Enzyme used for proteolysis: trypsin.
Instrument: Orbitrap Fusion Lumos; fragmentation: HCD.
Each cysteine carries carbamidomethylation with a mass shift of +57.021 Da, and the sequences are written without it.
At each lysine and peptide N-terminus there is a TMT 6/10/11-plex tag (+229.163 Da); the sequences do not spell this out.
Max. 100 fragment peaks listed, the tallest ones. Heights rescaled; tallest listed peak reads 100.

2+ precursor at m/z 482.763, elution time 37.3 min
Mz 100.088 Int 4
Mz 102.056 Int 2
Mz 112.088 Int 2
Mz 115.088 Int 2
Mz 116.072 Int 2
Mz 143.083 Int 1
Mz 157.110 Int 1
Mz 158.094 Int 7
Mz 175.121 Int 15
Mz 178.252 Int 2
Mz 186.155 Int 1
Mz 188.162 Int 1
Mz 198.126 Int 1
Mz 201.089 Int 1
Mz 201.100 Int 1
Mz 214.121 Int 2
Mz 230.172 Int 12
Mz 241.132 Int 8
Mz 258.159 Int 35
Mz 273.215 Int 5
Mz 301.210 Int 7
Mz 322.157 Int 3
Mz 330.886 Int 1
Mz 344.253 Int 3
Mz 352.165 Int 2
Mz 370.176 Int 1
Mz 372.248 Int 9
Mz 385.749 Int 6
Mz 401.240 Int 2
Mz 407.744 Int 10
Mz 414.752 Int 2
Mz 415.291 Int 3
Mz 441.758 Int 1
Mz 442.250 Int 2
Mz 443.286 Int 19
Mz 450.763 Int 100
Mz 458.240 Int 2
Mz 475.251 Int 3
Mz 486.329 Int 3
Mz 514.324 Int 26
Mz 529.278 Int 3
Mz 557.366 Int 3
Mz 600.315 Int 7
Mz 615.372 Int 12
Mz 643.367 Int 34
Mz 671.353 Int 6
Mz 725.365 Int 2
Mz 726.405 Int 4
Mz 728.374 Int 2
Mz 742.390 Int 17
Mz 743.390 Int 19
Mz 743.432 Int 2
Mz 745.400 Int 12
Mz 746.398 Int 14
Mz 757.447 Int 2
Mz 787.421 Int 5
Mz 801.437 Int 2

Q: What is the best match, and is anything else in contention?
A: AAAAEM(ox)R - 0.99

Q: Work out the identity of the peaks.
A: y1 = 175.121, y2 = 322.157, b1 = 301.210, b2 = 372.248, b3 = 443.286, b4 = 514.324, b5 = 643.367, y1-H2O = 157.110, y1-NH3 = 158.094, y2-CH4SO = 258.159, y4-CH4SO = 458.240, y5-CH4SO = 529.278, y6-CH4SO = 600.315, b6-CH4SO = 726.405, a1 = 273.215, a2 = 344.253, a3 = 415.291, a4 = 486.329, a5 = 615.372, precursor-CH4SO++ = 450.763, int. AAA = 214.121, Imm-E = 102.056, Imm-R-NH3 = 112.088, whole tag = 230.172

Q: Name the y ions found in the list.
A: y1 and y2.

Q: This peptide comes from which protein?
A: ATP-dependent helicase/nuclease subunit A (addA, B8FXD7), residues 62 to 68.

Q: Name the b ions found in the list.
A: b1, b2, b3, b4 and b5.